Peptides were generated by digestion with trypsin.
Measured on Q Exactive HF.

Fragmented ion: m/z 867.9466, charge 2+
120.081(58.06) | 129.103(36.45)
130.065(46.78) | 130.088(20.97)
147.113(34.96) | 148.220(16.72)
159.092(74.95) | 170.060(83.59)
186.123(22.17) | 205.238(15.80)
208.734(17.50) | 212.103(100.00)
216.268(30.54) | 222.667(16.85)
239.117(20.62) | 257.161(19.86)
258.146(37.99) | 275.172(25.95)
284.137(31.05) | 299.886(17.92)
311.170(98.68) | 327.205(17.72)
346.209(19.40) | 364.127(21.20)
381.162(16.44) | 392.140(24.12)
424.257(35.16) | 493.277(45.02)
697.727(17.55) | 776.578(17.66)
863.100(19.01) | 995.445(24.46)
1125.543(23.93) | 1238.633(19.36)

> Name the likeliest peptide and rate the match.
WPNVLLQFEDFAQK
Confidence in the match: 0.99

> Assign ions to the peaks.
147.113 (y1); 275.172 (y2); 346.209 (y3); 493.277 (y4); 1238.633 (y10); 284.137 (b2); 129.103 (y1-H2O); 130.088 (y1-NH3); 257.161 (y2-H2O); 258.146 (y2-NH3); 995.445 (y8-NH3); 311.170 (int(PNV)); 327.205 (int(NVL)); 424.257 (int(PNVL)); 120.081 (imm F); 159.092 (imm W)

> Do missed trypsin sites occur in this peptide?
There are none.

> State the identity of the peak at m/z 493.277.
The peak at m/z 493.277 belongs to y4, i.e. the last 4 residues (FAQK), charge 1+.

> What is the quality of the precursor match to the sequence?
Computed m/z 867.9461, giving +0.5 ppm error.

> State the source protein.
NAD-dependent malic enzyme (maeA, B4ESY2, Proteus mirabilis), residues 238 to 251.